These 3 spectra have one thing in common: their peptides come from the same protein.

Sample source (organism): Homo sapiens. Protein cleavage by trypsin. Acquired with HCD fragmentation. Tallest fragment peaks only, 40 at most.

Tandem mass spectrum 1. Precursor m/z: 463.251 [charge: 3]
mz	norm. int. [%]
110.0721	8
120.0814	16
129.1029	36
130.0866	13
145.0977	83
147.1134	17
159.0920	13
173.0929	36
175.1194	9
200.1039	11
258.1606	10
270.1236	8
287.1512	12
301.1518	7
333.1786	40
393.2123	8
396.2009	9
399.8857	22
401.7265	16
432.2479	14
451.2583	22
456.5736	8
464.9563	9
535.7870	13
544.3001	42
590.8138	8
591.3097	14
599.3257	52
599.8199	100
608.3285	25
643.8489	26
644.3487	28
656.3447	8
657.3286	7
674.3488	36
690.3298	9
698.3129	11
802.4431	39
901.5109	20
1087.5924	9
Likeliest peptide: TAQWVKNQVGEK [0.99]
Annotation: 599.82: y10-NH3(2+) | 145.10: a2 | 599.33: y10-H2O(2+) | 544.30: y9(2+) | 333.18: y3 | 802.44: y7 | 173.09: b2 | 674.35: y6 | 129.10: y1-H2O | 644.35: y11(2+) 13C | 643.85: y11(2+) | 608.33: y10(2+) | 451.26: y8(2+) | 901.51: y8 | 147.11: y1 | 401.73: y7(2+) | 432.25: y4 | 159.09: immonium W | 535.79: y9-NH3(2+) | 130.09: y1-NH3 | 200.10: int(AQ) | 1087.59: y9 | 656.34: y6-H2O | 393.21: y7-NH3(2+) | 657.33: y6-NH3 | 301.15: b3

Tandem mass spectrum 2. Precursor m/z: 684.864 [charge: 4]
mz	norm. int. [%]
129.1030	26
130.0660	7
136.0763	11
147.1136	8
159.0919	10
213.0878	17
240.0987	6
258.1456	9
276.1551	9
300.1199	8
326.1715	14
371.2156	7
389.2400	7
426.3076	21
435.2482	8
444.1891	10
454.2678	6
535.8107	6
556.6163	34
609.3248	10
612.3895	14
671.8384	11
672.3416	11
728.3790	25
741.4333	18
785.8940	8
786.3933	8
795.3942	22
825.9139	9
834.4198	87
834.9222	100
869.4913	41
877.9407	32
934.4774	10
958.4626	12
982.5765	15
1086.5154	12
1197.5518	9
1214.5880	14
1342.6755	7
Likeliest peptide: KLAIWEQLSPDIKQQYGEGYIEK [0.99]
Annotation: 834.92: y14(2+) 13C | 834.42: y14(2+) | 869.49: b7 | 556.62: y14(3+) | 877.94: y15(2+) | 129.10: y1-H2O | 728.38: y12(2+) | 795.39: y7 | 426.31: b4 | 741.43: b6 | 213.09: int(PD) | 982.58: b8 | 326.17: int(PDI) | 612.39: b5 | 1214.59: y10 | 1086.52: y9 | 958.46: y8 | 136.08: immonium Y | 672.34: y11(2+) 13C | 671.84: y11(2+) | 934.48: y16(2+) | 159.09: immonium W | 444.19: int(WEQ) | 609.32: y5 | 1197.55: y10-NH3 | 825.91: y14-NH3(2+) | 258.15: y2-H2O | 276.16: y2 | 786.39: y13(2+) 13C | 300.12: int(SPD) | 435.25: b7(2+) | 147.11: y1 | 785.89: y13(2+) | 389.24: y3 | 371.22: b6(2+) | 1342.68: y11 | 130.07: y2-NH3(2+) | 454.27: int(PDIK)

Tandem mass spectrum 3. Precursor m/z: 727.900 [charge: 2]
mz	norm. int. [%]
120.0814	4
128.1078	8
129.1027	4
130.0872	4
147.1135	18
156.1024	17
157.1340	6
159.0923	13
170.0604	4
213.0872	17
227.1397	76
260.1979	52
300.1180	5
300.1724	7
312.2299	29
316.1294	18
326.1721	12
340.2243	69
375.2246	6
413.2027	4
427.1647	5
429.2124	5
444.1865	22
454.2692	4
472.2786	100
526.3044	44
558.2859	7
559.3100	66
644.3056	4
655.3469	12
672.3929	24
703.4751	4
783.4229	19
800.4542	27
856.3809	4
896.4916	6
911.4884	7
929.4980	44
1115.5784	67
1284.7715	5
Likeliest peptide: (ac)-LAIWEQLSPDIK [0.99]
Annotation: 472.28: y4 | 227.14: b2 | 340.22: b3 | 1115.58: y9 | 559.31: y5 | 260.20: y2 | 929.50: y8 | 526.30: b4 | 312.23: a3 | 800.45: y7 | 672.39: y6 | 444.19: int(WEQ) | 783.42: y7-NH3 | 147.11: y1 | 316.13: int(WE) | 213.09: int(PD) | 156.10: b1 | 159.09: immonium W | 655.35: b5 | 326.17: int(PDI) | 128.11: a1 | 911.49: y8-H2O | 300.17: int(IW) | 896.49: b7 | 375.22: y3 | 300.12: int(SPD) | 429.21: int(IWE) | 130.09: y1-NH3 | 413.20: int(LSPD) | 129.10: y1-H2O | 454.27: y4-H2O

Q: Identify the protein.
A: Dehydrogenase/reductase SDR family member 9 (DHRS9, Q9BPW9).

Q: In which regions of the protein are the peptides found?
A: TAQWVKNQVGEK (93-104), KLAIWEQLSPDIKQQYGEGYIEK (223-245), LAIWEQLSPDIK (224-235).

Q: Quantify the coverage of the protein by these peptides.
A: Sequence coverage is 11% (35 of 319 residues).